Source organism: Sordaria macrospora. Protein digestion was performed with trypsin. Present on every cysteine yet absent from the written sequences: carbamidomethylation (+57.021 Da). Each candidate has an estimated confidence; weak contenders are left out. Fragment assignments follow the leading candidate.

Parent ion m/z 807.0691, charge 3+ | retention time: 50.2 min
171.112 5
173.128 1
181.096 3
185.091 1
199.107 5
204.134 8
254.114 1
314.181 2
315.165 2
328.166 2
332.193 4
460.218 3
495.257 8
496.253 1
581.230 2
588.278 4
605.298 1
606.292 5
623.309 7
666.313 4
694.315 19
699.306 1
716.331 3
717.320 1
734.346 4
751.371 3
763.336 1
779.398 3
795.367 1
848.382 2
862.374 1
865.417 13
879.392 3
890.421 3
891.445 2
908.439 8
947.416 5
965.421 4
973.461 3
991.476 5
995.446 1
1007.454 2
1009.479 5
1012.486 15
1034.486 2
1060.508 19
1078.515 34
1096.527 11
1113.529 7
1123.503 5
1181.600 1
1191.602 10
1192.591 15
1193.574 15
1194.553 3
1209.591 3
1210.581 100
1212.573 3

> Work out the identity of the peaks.
y2 +GK = 204.134 | y3 +Q = 332.193 | y4 +Y = 495.257 | y5 +Q = 623.309 | y6 +Q = 751.371 | y7 +N = 865.417 | y8 +F = 1012.486 | y9 +T = 1113.529 | y10 +P = 1210.581 | b2 +IG = 171.112 | b7 = 694.315 | b9 +IT = 908.439 | b10 +T = 1009.479 | b11 +S = 1096.527 | b12 +I = 1209.591 | b12 2+ = 605.298 | y3-H2O = 314.181 | y3-NH3 = 315.165 | y5-NH3 = 606.292 | y6-NH3 = 734.346 | y7-NH3 = 848.382 | y8-NH3 = 995.446 | y10-H2O = 1192.591 | y10-NH3 = 1193.574 | b9-H2O = 890.421 | b10-H2O = 991.476 | b10-H2O 2+ = 496.253 | b11-H2O = 1078.515 | b12-H2O = 1191.602 | internal PT-H2O = 181.096 | internal PT = 199.107 | internal PTFN = 460.218 | internal PTFNQ = 588.278 | internal PTFNQQ = 716.331

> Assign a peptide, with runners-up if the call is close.
IGGEEHAITTSIPTFNQQYQGK (prob. 99%)

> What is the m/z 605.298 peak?
Ion: b12 2+. m/z: 605.298. Corresponds to the first 12 residues (IGGEEHAITTSI), charge 2+.

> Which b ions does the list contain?
b2, b7, b9, b10, b11 and b12.

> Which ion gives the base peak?
It is y10 at m/z 1210.581: the last 10 residues (PTFNQQYQGK), charge 1+.